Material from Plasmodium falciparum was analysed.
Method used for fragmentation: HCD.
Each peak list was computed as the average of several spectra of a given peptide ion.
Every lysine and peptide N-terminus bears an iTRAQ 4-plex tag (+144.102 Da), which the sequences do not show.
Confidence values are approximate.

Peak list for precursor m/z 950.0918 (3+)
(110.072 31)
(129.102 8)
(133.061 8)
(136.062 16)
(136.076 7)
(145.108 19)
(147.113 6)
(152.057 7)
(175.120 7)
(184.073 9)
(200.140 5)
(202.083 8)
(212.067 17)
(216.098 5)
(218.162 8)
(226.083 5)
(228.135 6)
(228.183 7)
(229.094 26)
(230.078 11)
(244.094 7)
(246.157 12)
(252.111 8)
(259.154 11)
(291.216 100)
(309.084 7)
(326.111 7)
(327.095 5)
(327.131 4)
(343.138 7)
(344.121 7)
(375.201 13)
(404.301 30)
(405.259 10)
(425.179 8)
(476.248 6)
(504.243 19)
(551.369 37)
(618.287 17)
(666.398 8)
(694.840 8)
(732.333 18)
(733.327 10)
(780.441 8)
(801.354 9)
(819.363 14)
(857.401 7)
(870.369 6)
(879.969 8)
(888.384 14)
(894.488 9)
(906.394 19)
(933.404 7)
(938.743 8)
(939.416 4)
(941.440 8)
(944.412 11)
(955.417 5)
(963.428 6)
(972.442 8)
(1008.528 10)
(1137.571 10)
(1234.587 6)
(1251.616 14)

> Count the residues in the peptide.
It contains 22 residues.

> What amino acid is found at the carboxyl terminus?
K, lysine.

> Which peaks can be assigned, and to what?
291.216: y1 +K | 404.301: y2 +I | 551.369: y3 +F | 666.398: y4 +D | 780.441: y5 +N | 894.488: y6 +N | 1008.528: y7 +N | 1137.571: y8 +E | 1251.616: y9 +N | 694.840: y10^2 +H | 246.157: b1 +T | 375.201: b2 +E | 504.243: b3 +E | 618.287: b4 +N | 732.333: b5 +N | 819.363: b6 +S | 906.394: b7 +S | 1234.587: y9-NH3 | 963.428: y15-NH3^2 | 801.354: b6-H2O | 888.384: b7-H2O | 218.162: a1 | 476.248: a3 | 944.412: precursor-NH3^3 | 184.073: int NS-H2O | 202.083: int NS | 216.098: int EN-CO | 226.083: int EN-H2O | 229.094: int NN | 230.078: int DN | 244.094: int EN | 252.111: int NH | 327.131: int PDN | 343.138: int NNN | 344.121: int DNN | 110.072: imm(H) | 145.108: whole tag | 733.327: b5 isotope

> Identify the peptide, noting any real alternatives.
* TEENNSSPDNNNHNENNNDFIK: 99%

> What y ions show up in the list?
y1, y2, y3, y4, y5, y6, y7, y8, y9 and y10.

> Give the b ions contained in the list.
b1, b2, b3, b4, b5, b6 and b7.

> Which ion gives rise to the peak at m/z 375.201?
Peak m/z 375.201 -> b2: the first 2 residues (TE), charge 1+.